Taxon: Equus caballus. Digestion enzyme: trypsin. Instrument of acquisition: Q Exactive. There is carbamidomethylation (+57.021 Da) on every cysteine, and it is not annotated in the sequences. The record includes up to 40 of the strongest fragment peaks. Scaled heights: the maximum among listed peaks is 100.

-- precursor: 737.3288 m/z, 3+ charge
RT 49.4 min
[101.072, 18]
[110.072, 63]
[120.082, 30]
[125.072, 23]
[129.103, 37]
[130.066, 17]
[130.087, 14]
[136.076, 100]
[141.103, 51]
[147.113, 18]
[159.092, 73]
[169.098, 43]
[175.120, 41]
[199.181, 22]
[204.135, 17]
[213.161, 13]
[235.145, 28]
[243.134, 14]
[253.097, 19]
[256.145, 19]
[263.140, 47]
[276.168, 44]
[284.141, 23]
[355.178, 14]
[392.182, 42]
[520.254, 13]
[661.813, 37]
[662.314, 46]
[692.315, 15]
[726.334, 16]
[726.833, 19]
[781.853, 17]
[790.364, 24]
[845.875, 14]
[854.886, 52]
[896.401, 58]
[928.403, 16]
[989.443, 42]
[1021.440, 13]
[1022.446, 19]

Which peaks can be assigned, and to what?
m/z 101.072: imm Q
m/z 136.076: imm Y
m/z 141.103: a2
m/z 159.092: imm W
m/z 169.098: b2
m/z 175.120: y1
m/z 256.145: int PW-CO
m/z 276.168: y2
m/z 284.141: int PW
m/z 355.178: b3
m/z 520.254: y7++
m/z 661.813: y10++
m/z 662.314: y10++ M+1
m/z 726.334: y11++
m/z 726.833: y11++ M+1
m/z 781.853: y12-NH3++
m/z 790.364: y12++
m/z 845.875: y13-H2O++
m/z 854.886: y13++
m/z 896.401: y14-CH4SO++
m/z 928.403: y14++
m/z 989.443: y15-CH4SO++
m/z 1021.440: y15++

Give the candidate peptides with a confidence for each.
APWM[+15.9949]EQEGPEYWERETR (99%)

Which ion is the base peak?
The ion at m/z 136.076 is imm Y, corresponding to the immonium ion of tyrosine.

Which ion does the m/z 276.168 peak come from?
The peak at m/z 276.168 belongs to y2, i.e. the last 2 residues (TR), charge 1+.

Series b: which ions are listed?
b2 and b3.

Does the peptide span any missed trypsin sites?
After R14; 1 in total.